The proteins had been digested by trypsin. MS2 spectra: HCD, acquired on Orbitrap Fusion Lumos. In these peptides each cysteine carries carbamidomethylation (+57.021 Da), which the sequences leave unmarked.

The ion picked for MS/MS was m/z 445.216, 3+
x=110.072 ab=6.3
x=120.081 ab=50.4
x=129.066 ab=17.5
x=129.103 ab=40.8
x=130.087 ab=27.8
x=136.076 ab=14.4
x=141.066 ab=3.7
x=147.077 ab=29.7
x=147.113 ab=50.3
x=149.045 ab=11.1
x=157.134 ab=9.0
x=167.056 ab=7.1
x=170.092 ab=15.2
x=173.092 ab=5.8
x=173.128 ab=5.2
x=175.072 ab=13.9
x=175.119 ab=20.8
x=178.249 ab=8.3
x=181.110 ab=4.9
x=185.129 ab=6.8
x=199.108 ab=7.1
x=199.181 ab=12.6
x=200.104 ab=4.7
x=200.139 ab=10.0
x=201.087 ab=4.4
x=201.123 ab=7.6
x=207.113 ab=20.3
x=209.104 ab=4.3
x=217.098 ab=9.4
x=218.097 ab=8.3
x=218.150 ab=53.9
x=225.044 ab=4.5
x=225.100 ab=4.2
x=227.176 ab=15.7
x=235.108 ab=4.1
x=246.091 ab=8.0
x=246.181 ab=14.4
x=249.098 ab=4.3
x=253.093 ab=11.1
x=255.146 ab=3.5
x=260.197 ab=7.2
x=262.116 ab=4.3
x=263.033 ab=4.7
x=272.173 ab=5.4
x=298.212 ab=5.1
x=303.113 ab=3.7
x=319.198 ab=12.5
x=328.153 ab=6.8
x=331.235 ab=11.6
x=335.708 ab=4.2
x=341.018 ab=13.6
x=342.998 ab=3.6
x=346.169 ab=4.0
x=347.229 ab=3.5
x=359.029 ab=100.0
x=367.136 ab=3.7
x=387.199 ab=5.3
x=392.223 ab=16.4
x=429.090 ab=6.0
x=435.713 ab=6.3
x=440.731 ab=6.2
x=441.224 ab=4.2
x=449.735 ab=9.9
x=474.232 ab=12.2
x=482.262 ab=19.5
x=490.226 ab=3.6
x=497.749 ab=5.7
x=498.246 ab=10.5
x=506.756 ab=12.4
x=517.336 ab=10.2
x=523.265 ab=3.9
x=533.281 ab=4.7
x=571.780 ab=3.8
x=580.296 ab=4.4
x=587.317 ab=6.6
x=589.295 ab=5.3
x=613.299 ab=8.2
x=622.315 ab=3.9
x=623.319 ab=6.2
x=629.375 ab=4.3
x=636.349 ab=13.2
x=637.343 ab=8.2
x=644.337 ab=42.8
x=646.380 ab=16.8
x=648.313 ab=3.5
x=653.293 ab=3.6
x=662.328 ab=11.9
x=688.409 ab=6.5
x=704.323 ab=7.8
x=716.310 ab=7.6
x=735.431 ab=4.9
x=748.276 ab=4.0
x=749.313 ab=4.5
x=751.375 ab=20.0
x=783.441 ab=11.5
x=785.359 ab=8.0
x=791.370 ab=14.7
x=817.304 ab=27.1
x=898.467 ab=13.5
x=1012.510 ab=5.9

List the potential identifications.
SSFNDHEGTLVK
Conf.: 0.99

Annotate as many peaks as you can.
110.072,H immonium
120.081,F immonium
129.103,y1-H2O+
130.087,y1-NH3+
147.077,a2+
147.113,y1+
175.072,b2+
246.181,y2+
367.136,NDH internal
392.223,y7++
440.731,y8-H2O++
441.224,y8-NH3++
449.735,y8++
497.749,y9-H2O++
498.246,y9-NH3++
506.756,y9++
517.336,y5+
571.780,y10-NH3++
580.296,y10++
646.380,y6+
783.441,y7+
817.304,b7+
898.467,y8+
1012.510,y9+
Probably co-isolated: NMGLSPDR [z=2] - y1+ 175.119, b2+ 246.091, b3+ 303.113, y3+ 387.199, y4+ 474.232, y5+ 587.317, y6+ 644.337